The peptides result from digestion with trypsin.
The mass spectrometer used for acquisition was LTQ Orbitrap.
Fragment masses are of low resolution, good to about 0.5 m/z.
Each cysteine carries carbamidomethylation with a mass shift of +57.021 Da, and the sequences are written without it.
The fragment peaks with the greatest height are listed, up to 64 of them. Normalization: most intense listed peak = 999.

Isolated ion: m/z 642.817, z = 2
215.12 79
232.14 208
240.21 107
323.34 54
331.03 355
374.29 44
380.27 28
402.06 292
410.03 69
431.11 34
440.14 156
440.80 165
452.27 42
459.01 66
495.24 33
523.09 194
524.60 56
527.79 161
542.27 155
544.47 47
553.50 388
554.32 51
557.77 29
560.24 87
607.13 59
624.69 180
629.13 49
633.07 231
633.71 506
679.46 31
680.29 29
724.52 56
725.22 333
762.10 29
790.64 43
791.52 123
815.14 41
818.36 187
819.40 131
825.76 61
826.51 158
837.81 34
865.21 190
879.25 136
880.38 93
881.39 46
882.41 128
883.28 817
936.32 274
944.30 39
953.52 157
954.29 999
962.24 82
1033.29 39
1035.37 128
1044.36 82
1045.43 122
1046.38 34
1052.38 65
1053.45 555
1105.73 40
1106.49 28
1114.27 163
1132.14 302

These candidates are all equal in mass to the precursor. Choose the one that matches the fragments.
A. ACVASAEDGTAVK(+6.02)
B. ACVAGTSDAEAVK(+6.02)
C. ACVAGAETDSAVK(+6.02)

Option B.

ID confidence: 99%
Fragment matches: 232.14 -> b2, 323.34 -> y3, 331.03 -> b3, 402.06 -> b4, 431.11 -> a5, 452.27 -> y4, 459.01 -> b5, 523.09 -> y5, 560.24 -> b6, 607.13 -> y12 2+, 629.13 -> b7-H2O, 633.71 -> prec-H2O 2+, 725.22 -> y7, 762.10 -> b8, 815.14 -> b9-H2O, 826.51 -> y8, 865.21 -> y9-H2O, 883.28 -> y9, 936.32 -> y10-H2O, 944.30 -> b10-H2O, 954.29 -> y10, 962.24 -> b10, 1033.29 -> b11, 1035.37 -> y11-H2O, 1053.45 -> y11, 1114.27 -> b12-H2O, 1132.14 -> b12